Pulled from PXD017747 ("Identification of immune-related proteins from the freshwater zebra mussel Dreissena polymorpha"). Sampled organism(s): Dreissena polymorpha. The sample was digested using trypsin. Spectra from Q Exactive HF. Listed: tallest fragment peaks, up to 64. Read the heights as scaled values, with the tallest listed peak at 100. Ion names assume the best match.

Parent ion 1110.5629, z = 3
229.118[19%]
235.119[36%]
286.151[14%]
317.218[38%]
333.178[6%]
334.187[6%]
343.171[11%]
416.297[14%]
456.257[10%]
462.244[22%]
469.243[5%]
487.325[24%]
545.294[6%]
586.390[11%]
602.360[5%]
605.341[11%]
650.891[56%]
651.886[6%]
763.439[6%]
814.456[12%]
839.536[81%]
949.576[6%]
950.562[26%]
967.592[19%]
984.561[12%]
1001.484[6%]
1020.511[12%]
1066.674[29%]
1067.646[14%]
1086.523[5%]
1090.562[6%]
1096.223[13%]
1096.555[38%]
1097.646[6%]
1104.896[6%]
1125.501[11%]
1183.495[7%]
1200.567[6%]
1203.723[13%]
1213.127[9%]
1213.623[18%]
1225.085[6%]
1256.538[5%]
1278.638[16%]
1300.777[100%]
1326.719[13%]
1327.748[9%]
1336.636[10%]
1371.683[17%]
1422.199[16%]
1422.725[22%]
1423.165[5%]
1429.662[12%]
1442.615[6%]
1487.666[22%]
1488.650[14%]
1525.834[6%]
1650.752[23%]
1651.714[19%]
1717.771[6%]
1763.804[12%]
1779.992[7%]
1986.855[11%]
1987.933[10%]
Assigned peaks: 317.218: y3 +LGK, 487.325: y5 +GI, 586.390: y6 +V, 839.536: y9 +PGV, 967.592: y10 +Q, 1066.674: y11 +V, 1203.723: y12 +H, 602.360: y12^2, 1300.777: y13 +P, 650.891: y13^2, 1213.127: y22^2, 1278.638: y23^2 +M, 1371.683: y24^2 +W, 229.118: b2 +VE, 1422.199: b24^2, 950.562: y10-NH3, 469.243: b4-H2O, 1104.896: prec-NH3^3, 235.119: int(PH), 334.187: int(VPH), 462.244: int(PHVQ), 1213.623: y22^2 13C
What it could be:
  VESK(+43.01)TWMC(+57.02)TEQKYDTVPHVQPGVVGILGK, uncertain, 40%
Measured neutral mass: 3328.667 Da